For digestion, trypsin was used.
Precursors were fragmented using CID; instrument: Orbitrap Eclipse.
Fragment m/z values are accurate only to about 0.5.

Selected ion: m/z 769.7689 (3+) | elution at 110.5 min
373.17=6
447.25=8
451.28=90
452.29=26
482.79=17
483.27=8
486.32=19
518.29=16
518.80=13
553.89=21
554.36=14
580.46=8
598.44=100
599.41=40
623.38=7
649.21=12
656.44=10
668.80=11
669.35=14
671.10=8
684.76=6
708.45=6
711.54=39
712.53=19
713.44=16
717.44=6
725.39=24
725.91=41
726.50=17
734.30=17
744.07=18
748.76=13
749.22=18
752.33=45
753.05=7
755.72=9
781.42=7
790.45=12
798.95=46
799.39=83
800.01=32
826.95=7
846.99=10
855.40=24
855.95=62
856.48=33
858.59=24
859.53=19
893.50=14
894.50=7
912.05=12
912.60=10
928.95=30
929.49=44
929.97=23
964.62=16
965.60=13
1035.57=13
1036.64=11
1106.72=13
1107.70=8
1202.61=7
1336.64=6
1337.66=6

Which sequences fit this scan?
[+304.2071]-FNTLLAAADDLM[+15.9949]LFK[+304.2071], probability 0.99

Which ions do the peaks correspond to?
y(2) (598.44), y(1) (451.28), b(12)(2+) (799.39), b(13)(2+) (855.95), b(14)(2+) (929.49), y(2) 13C (599.41), y(3) (711.54), b(11)(2+) (725.39), y(4) (858.59), b(8)(2+) (553.89), y(3) 13C (712.53), y(5)(2+) (486.32), b(7)(2+) (518.29), b(6) (964.62), b(5) (893.50), b(8) (1106.72), b(7) (1035.57), b(10)(2+) (668.80), b(8) 13C (1107.70), y(2)-H2O (580.46), b(5) 13C (894.50), b(10) 13C (1337.66), b(10) (1336.64)

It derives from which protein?
Glutamine synthetase (KY5_2186, A0A291Q6Z0), residues 224 to 238 (not unique: other genes encoding it, 1).

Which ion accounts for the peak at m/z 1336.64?
For m/z 1336.64, the assignment is b(10): the first 10 residues (FNTLLAAADD), charge 1+.

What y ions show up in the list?
y1, y2, y3, y4 and y5.

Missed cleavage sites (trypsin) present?
Count: 0.